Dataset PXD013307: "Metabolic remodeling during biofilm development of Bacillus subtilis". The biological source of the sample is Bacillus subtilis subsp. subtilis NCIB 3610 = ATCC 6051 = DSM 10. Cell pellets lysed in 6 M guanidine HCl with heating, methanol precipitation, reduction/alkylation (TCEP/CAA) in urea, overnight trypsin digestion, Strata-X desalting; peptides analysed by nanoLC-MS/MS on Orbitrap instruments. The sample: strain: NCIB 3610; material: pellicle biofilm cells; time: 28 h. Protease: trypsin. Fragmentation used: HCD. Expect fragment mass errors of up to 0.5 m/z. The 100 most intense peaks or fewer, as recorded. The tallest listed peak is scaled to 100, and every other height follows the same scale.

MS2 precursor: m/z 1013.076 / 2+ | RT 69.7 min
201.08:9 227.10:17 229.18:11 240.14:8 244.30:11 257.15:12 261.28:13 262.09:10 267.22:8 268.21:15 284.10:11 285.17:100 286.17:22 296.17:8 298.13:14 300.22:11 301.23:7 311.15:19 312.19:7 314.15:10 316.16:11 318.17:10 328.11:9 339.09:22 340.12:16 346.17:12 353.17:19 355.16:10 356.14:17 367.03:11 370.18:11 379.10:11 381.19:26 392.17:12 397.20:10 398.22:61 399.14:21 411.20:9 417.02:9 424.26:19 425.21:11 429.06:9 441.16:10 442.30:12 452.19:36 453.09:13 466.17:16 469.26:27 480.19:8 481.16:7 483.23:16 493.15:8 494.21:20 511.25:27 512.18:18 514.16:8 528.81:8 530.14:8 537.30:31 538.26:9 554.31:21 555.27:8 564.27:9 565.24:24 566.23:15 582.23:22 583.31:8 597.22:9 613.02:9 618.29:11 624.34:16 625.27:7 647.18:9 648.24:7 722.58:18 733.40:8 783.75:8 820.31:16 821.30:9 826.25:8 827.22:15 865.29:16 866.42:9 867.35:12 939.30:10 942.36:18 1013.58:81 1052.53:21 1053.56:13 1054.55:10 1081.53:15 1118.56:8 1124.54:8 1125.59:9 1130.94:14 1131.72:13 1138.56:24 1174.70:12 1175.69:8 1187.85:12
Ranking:
1) NGILLAPATGALISDLIMNK [very strong, 99%]
Theoretical neutral mass: 2024.1340 Da
Bond coverage: 9 of 19
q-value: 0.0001
Protein: Glycine oxidase (thiO, O31616)
Residues: 330-349
Taxon: Bacillus subtilis
Neutral mass: 2024.137 Da
Labelled peaks: 257.15 = a3, 261.28 = y2, 267.22 = b3-H2O, 268.21 = b3-NH3, 285.17 = b3, 370.18 = a4, 381.19 = b4-NH3, 392.17 = y3, 398.22 = b4, 399.14 = b4 M+1, 483.23 = a5, 493.15 = b5-H2O, 494.21 = b5-NH3, 511.25 = b5, 554.31 = a6, 564.27 = b6-H2O, 565.24 = b6-NH3, 582.23 = b6, 583.31 = b6 M+1, 618.29 = y5, 820.31 = y7, 821.30 = y7 M+1, 1174.70 = y11, 1175.69 = y11 M+1